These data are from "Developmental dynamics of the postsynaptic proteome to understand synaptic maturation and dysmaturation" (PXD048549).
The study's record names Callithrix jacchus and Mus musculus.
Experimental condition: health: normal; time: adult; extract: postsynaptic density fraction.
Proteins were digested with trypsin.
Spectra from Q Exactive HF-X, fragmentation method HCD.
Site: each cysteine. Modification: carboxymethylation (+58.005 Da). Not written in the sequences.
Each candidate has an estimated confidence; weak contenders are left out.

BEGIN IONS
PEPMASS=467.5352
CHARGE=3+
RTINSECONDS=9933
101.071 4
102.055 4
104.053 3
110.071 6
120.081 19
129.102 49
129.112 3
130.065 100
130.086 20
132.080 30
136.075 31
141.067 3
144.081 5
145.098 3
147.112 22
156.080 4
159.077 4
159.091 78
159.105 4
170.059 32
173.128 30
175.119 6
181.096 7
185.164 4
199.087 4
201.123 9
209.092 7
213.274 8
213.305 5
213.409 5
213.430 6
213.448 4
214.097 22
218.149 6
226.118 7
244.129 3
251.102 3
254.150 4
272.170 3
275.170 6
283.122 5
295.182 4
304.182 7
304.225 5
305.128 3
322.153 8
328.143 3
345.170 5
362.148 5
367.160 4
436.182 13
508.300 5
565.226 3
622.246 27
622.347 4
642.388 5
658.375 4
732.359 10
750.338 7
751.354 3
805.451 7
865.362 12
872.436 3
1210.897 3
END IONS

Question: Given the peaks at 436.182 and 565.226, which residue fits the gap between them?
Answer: That is a gap of 129.044, so it matches glutamate (E) (residue mass 129.043).

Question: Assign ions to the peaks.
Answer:
m/z 159.091: immonium W
m/z 129.102: y1-H2O
m/z 136.075: immonium Y
m/z 622.246: y6
m/z 147.112: y1
m/z 130.086: y1-NH3
m/z 436.182: y4
m/z 865.362: y8
m/z 201.123: y2-NH3
m/z 750.338: y7
m/z 218.149: y2
m/z 275.170: y3
m/z 345.170: a2
m/z 283.122: y5(2+)
m/z 102.055: immonium E
m/z 367.160: y7-NH3(2+)
m/z 565.226: y5

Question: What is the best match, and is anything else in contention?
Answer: WWYDKGECGAK
Assignment confidence: 0.99

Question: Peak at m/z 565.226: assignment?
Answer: That's y5 at m/z 565.226, in other words the last 5 residues (ECGAK), charge 1+.